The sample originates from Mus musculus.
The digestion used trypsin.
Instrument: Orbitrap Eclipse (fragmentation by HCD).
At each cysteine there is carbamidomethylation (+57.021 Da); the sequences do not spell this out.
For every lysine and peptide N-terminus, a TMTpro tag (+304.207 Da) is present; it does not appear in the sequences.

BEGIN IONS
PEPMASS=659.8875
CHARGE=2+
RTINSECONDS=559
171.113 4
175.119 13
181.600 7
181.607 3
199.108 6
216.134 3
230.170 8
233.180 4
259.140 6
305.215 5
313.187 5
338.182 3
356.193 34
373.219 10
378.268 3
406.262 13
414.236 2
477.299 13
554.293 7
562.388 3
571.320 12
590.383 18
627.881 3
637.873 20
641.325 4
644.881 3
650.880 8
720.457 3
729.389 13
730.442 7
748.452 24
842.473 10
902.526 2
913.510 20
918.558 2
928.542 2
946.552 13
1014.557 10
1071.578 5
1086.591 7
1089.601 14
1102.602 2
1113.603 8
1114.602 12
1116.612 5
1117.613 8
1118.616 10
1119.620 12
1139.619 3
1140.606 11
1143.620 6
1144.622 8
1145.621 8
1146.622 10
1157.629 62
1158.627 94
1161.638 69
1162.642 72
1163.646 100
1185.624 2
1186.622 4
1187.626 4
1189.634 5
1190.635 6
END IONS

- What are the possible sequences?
  TALASPTPTR [99%]

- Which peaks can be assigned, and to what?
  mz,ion
356.193,y3-NH3
748.452,b5
913.510,y9
590.383,b3
946.552,b7
729.389,y7
477.299,b2
406.262,b1
175.119,y1
571.320,y5
373.219,y3
842.473,y8
650.880,precursor-H2O²⁺
554.293,y5-NH3
730.442,b5-H2O
259.140,y2-NH3
305.215,tag ion
641.325,y6-NH3
562.388,a3
720.457,a5
378.268,a1
918.558,a7
928.542,b7-H2O

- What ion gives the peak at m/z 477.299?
  m/z 477.299 represents b2, namely the first 2 residues (TA), charge 1+.

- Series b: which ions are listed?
  b1, b2, b3, b5 and b7.

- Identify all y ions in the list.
  y1, y3, y5, y7, y8 and y9.